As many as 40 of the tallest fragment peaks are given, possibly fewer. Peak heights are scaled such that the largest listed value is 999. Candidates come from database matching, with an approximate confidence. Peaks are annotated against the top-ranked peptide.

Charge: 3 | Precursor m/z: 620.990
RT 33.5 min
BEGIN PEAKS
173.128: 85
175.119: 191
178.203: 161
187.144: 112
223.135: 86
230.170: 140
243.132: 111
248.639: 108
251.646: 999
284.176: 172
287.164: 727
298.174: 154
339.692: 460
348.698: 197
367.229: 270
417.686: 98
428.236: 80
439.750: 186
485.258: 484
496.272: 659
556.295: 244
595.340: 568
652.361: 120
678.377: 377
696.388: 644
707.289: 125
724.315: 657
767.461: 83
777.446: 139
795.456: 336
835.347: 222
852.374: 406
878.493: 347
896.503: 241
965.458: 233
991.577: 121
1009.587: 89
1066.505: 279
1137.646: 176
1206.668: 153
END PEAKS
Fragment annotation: {"y1": 175.119, "y3++": 223.135, "y4++": 251.646, "y5++": 287.164, "y6": 724.315, "y7": 852.374, "y8": 965.458, "y9": 1066.505, "b1": 367.229, "b2": 496.272, "b2++": 248.639, "b3": 595.340, "b3++": 298.174, "b4": 696.388, "b4++": 348.698, "b5": 795.456, "b6": 896.503, "b7": 1009.587, "b8": 1137.646, "y3-NH3": 428.236, "y4-NH3": 485.258, "y4-NH3++": 243.132, "y5-NH3": 556.295, "y6-NH3": 707.289, "y7-NH3": 835.347, "b4-H2O": 678.377, "b4-H2O++": 339.692, "b5-H2O": 777.446, "b6-H2O": 878.493, "b6-H2O++": 439.750, "b7-H2O": 991.577, "a5": 767.461, "tag ion": 230.170}
Likeliest peptide: (tmt)-HEVTVTLQC(triox)AGNRR
Posterior probability: 0.90
Modified residues: a TMT 6/10/11-plex tag on the N-terminus and trioxidation on C9
Molecular formula: C72[13C]4H130N25[15N]O26S
Species: Mus musculus
Precursor neutral mass: 1859.948 Da

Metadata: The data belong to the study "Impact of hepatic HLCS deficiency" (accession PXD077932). The sample under study is from Mus musculus. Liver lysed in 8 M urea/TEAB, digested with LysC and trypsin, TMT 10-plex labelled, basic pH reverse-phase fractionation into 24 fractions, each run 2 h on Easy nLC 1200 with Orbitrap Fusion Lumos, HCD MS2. The sample: run type: fraction series; material: liver; genotype: Hlcs floxed; time: 24 h fasted; tmt mix: eGFP-injected control and iCre-injected Hlcs liver knockout; fraction: 16. The digest was prepared with trypsin. Precursors were fragmented using HCD; instrument: Orbitrap Fusion Lumos.